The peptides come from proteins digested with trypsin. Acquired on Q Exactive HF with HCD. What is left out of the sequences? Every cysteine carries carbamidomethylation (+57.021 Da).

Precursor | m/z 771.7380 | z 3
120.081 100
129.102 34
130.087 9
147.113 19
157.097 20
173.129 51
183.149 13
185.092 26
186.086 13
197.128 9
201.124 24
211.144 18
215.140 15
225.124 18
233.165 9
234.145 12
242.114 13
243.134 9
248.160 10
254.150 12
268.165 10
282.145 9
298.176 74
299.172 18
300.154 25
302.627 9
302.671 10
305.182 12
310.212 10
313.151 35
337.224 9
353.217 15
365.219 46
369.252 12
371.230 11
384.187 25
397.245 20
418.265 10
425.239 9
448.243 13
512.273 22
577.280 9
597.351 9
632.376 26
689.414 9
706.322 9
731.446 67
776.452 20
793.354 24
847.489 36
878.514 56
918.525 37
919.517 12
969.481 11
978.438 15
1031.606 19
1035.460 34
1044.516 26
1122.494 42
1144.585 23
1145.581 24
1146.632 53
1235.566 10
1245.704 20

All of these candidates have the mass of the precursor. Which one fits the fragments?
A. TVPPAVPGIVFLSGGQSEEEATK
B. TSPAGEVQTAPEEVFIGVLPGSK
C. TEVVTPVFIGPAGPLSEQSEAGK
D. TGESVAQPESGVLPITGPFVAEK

The answer is A.

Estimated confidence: 99%
Assigned peaks: 120.081 [Imm-F], 129.102 [y1-H2O+], 130.087 [y1-NH3+], 147.113 [y1+], 173.129 [a2+], 201.124 [b2+], 248.160 [y2+], 254.150 [VPG internal], 268.165 [PAV internal], 298.176 [b3+], 365.219 [VPPA internal], 448.243 [y4+], 577.280 [y5+], 706.322 [y6+], 793.354 [y7+], 978.438 [y9+], 1035.460 [y10+], 1122.494 [y11+], 1235.566 [y12+]
Probable co-eluting peptide: SPLVDLAASTGLLASK/2 at m/z 771.94, with 185.092 [b2+], 234.145 [y2+], 305.182 [y3+], 397.245 [b4+], 418.265 [y4+], 512.273 [b5+], 689.414 [y7+], 776.452 [y8+], 847.489 [y9+], 918.525 [y10+], 1031.606 [y11+], 1146.632 [y12+], 1245.704 [y13+]